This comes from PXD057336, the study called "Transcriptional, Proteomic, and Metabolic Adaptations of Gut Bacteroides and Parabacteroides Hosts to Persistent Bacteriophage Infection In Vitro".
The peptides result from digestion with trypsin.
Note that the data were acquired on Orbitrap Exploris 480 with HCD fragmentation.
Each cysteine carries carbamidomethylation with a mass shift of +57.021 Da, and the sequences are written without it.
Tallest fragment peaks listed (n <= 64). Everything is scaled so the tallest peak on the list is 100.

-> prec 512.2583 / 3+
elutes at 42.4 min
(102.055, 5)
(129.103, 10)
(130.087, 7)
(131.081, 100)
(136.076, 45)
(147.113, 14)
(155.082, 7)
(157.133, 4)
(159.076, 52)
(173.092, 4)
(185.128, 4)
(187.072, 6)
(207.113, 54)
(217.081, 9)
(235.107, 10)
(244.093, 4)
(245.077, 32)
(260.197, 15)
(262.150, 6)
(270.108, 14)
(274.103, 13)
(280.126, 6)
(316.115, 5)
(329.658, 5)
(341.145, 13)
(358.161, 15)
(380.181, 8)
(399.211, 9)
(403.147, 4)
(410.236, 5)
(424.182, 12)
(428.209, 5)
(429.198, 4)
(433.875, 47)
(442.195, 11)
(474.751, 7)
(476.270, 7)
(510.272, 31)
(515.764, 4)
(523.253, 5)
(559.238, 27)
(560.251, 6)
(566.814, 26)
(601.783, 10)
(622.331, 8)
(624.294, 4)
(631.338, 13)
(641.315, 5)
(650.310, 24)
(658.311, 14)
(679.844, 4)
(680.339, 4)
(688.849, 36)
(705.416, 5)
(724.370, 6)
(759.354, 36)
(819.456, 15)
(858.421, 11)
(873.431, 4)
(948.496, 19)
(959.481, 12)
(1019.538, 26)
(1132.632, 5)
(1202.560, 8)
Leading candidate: SADELAENTKSELK [0.99]
Mods: none | Bonds covered: 11 of 13 | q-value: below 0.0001 | Observed mass: 1533.753 Da | Stretches of unproven order: T9-K10, S11-E12
Labelled peaks:
- a2, 131.08
- b2, 159.08
- y12^2, 688.85
- int. DE, 245.08
- y9^2, 510.27
- y10^2, 566.81
- y9, 1019.54
- y8, 948.50
- int. DEL, 358.16
- y7, 819.46
- y2, 260.20
- y1, 147.11
- b3, 274.10
- y11^2, 631.34
- y1-H2O, 129.10
- int. SE, 217.08
- y11-H2O^2, 622.33
- y4, 476.27
- y1-NH3, 130.09
- y8^2, 474.75
- y13^2, 724.37
- int. AD, 187.07
- y6, 705.42
- y10, 1132.63
- y7^2, 410.24
- imm. E, 102.06
- int. ADE, 316.12
- int. ADEL, 429.20
- y12-NH3^2, 680.34
- y12-H2O^2, 679.84
- b4, 403.15
- int. LA-CO, 157.13
- int. EN, 244.09
- int. LA, 185.13
Likely interfering peptide: AYPGDATVTVCHSR (3+, m/z 511.91): b2 235.11, y2 262.15, y3 399.21, y4 559.24, y5 658.31, y6 759.35, y7 858.42, y11 1202.56